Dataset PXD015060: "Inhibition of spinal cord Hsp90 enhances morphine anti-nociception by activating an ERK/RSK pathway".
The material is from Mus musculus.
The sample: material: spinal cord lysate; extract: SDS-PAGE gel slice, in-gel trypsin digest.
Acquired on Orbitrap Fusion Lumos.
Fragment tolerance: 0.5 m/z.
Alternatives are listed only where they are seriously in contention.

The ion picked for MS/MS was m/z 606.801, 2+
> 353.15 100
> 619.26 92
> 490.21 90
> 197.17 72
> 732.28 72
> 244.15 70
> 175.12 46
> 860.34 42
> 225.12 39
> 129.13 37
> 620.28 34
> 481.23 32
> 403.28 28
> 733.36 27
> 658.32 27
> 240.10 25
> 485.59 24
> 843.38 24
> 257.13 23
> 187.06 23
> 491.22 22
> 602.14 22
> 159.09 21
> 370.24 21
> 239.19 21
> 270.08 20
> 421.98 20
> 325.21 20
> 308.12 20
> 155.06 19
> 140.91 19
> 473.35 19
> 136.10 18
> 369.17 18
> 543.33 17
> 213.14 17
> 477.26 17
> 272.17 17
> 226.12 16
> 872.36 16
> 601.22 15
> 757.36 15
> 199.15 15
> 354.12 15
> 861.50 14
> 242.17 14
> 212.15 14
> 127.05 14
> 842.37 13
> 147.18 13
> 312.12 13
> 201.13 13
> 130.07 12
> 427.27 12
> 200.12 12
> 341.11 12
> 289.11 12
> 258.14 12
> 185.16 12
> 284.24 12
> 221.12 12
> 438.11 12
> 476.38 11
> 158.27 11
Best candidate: [Ammonia-loss]-QIQQLESNNR [0.99]
Theoretical neutral mass: 1211.5895 Da; Explained intensity: 50%; From protein: Rho-associated protein kinase 2 (Rock2, P70336); Location: 591-600; Stretches of unproven order: Q1-I2
Annotated peaks:
175.12 → y1
289.11 → y2
403.28 → y3
490.21 → y4
619.26 → y5
732.28 → y6
860.34 → y7
225.12 → b2
353.15 → b3
481.23 → b4
601.22 → y5-H2O
842.37 → y7-H2O
843.38 → y7-NH3
197.17 → a2
325.21 → a3
354.12 → b3 isotope
491.22 → y4 isotope
620.28 → y5 isotope
733.36 → y6 isotope
861.50 → y7 isotope